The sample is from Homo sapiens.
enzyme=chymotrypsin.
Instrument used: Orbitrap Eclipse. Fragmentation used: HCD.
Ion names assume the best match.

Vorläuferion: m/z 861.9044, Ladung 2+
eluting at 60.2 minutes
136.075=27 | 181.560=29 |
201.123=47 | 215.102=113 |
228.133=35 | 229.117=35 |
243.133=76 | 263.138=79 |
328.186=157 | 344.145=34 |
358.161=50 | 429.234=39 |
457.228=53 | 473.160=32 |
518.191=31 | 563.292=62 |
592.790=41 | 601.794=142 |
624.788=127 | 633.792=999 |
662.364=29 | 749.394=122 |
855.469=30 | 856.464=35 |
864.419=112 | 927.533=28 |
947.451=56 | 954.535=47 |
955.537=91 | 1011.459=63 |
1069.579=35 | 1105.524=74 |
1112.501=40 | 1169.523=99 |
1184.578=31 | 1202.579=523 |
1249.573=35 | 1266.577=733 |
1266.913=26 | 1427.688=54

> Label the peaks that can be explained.
- 263.14: y2
- 563.29: y5
- 662.36: y6
- 749.39: y7
- 864.42: y8
- 1011.46: y9
- 1112.50: y10
- 1169.52: y11
- 1266.58: y12
- 633.79: y12++
- 215.10: b2
- 328.19: b3
- 457.23: b4
- 947.45: y9-CH4SO
- 1105.52: y11-CH4SO
- 1202.58: y12-CH4SO
- 601.79: y12-CH4SO++
- 624.79: y12-H2O++
- 429.23: a4
- 201.12: internal DL-CO
- 229.12: internal DL
- 243.13: internal LE
- 358.16: internal DLE
- 518.19: internal PGTM(ox)D

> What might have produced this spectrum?
VDLEPGTM(ox)DSVRSGPF, very strong

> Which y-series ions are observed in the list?
y2, y5, y6, y7, y8, y9, y10, y11 and y12.

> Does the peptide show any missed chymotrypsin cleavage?
Missed after L3; count 1.

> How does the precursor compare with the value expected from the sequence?
The theoretical value, m/z 861.9038, yields a relative error of +0.7 ppm.